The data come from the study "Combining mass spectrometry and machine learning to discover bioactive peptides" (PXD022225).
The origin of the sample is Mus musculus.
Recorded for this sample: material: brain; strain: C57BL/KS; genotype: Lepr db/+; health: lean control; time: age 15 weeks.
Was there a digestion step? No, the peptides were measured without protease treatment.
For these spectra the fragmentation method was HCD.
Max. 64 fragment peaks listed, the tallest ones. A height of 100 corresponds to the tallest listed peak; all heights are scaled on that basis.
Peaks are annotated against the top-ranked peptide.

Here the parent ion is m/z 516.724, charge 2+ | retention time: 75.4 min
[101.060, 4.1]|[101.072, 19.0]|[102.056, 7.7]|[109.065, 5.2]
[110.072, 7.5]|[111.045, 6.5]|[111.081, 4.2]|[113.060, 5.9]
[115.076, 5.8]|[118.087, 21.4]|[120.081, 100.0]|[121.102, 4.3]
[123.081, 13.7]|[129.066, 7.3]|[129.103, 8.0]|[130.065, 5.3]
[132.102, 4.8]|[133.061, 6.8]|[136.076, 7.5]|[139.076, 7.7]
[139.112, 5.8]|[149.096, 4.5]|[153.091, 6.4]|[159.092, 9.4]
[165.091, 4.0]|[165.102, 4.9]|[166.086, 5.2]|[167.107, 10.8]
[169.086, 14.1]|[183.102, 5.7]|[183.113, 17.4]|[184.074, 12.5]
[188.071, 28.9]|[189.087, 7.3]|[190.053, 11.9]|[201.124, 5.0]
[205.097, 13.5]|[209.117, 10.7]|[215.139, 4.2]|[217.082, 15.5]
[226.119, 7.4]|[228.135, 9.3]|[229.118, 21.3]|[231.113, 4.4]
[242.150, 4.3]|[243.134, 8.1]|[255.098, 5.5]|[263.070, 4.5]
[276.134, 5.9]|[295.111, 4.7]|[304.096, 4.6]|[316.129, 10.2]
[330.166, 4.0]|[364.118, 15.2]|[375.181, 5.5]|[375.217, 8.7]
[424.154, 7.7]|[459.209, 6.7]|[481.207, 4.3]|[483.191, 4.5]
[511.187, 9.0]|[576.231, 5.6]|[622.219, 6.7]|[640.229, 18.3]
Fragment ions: 101.072 = immonium Q; 102.056 = immonium E; 118.087 = y1; 120.081 = immonium F; 189.087 = a2; 217.082 = b2; 228.135 = y2-H2O; 229.118 = y2-NH3; 364.118 = b3; 424.154 = int(M(ox)FE); 483.191 = a4; 511.187 = b4; 576.231 = b5-CH4SO; 622.219 = b5-H2O; 640.229 = b5
Likeliest peptide: TDM(ox)FEFQV
Estimated probability: 0.99
Alternatives: none
PTMs: oxidation on M3 | Elemental formula: C46H65N9O16S | Share of listed intensity explained: 42% | Bond coverage: 5 of 7 | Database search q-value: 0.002 | Measured neutral mass: 1031.433 Da | Residues the ladder does not order: T1-D2, F6-Q7